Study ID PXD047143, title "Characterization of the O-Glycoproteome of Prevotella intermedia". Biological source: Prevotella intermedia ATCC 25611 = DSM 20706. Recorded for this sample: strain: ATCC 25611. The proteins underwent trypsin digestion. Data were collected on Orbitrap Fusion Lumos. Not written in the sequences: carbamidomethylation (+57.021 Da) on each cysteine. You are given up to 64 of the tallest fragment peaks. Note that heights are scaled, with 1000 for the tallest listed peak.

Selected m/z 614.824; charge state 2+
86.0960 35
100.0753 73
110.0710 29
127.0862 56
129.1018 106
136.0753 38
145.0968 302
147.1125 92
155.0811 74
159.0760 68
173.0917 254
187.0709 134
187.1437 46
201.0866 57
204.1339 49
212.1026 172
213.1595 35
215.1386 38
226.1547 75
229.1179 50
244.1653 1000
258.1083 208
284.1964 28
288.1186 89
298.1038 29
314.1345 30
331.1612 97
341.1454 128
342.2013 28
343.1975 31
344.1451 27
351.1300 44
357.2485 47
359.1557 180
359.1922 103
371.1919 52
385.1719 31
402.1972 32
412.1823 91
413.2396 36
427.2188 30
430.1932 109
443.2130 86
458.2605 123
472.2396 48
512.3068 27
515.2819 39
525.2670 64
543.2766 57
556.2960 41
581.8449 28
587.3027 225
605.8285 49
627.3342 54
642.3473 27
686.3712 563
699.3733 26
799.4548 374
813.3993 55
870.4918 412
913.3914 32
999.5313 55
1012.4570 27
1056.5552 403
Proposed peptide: ATGEAIVEVDPK (99%)
Modified residues: none
Intensity explained: 86%
Source protein: GDP-mannose 4,6-dehydratase (gmd, A0A0H5B1J6)
Protein positions: 294-305
Residues the ladder does not order: A1-T2
Annotation: 86.0960 (immonium L/I); 129.1018 (y1-H2O); 145.0968 (a2); 147.1125 (y1); 155.0811 (b2-H2O); 159.0760 (internal TG); 173.0917 (b2); 187.0709 (internal GE); 201.0866 (internal EA); 212.1026 (b3-H2O); 213.1595 (internal IV); 226.1547 (y2-H2O); 229.1179 (internal VE); 244.1653 (y2); 258.1083 (internal GEA); 284.1964 (internal AIV); 288.1186 (internal TGE); 331.1612 (a4); 341.1454 (b4-H2O); 342.2013 (internal IVE); 344.1451 (internal EVD); 359.1557 (b4); 359.1922 (y3); 371.1919 (internal GEAI); 402.1972 (a5); 412.1823 (b5-H2O); 413.2396 (internal EAIV); 430.1932 (b5); 443.2130 (internal VEVD); 458.2605 (y4); 515.2819 (a6); 525.2670 (b6-H2O); 543.2766 (b6); 587.3027 (y5); 642.3473 (b7); 686.3712 (y6); 799.4548 (y7); 870.4918 (y8); 999.5313 (y9); 1056.5552 (y10)